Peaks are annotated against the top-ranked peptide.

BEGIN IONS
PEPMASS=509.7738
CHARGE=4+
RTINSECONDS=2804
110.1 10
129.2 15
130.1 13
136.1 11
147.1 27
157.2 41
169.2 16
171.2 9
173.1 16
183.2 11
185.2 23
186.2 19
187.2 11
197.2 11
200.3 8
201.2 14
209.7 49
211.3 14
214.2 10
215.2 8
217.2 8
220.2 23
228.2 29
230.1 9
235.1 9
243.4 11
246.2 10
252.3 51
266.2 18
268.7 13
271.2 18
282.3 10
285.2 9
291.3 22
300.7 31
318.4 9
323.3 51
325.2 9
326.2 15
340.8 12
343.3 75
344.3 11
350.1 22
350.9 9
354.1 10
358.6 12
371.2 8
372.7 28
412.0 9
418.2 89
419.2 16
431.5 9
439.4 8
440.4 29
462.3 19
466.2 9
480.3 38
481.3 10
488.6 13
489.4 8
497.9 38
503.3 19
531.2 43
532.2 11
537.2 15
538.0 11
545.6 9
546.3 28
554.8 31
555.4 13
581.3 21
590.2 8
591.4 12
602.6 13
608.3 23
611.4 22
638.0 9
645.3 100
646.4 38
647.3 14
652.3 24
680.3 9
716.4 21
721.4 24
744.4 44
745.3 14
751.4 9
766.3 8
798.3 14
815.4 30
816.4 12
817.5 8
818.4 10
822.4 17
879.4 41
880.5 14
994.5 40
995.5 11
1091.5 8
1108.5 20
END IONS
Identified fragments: 147.1: y1 +K, 246.2: y2 +V, 343.3: y3 +P, 480.3: y4 +H, 608.3: y5 +Q, 721.4: y6 +L, 822.4: y7 +T, 879.4: y8 +G, 440.4: y8²⁺, 994.5: y9 +N(+0.98), 497.9: y9²⁺, 1108.5: y10 +N, 554.8: y10²⁺, 611.4: y11²⁺ +L, 271.2: b2 +RN, 136.1: b2²⁺, 418.2: b3 +M(+15.99), 209.7: b3²⁺, 531.2: b4 +I, 266.2: b4²⁺, 645.3: b5 +N, 323.3: b5²⁺, 744.4: b6 +V, 372.7: b6²⁺, 815.4: b7 +A, 228.2: y2-H2O, 325.2: y3-H2O, 462.3: y4-H2O, 590.2: y5-H2O, 716.4: a6, 110.1: immonium H, 419.2: b3 isotope, 481.3: y4 isotope, 532.2: b4 isotope, 646.4: b5 isotope, 745.3: b6 isotope, 816.4: b7 isotope, 880.5: y8 isotope, 995.5: y9 isotope
Match: RNM(+15.99)INVALNN(+0.98)GTLQHPVK 0.90
Modified residues: oxidation on M3 and deamidation on N10
Chemical formula: C86H146N28O27S
Theoretical neutral mass: 2035.0633 Da
Precursor error: +1.4 ppm
Cleavages seen: 16 of 17
Neutral mass: 2035.066 Da
Order not shown by the fragments: R1-N2

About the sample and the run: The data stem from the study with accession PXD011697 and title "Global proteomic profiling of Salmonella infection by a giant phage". Biological source: Salmonella phage SPN3US. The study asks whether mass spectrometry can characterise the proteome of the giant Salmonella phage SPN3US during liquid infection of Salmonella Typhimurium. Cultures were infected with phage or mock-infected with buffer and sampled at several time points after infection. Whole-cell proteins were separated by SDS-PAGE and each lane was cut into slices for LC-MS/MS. Conditions of this sample: material: cells; medium: M9CA medium with glucose. Digested with trypsin. MS/MS acquired on Orbitrap Fusion Lumos. The fragment scans are low resolution (about ±0.5 m/z).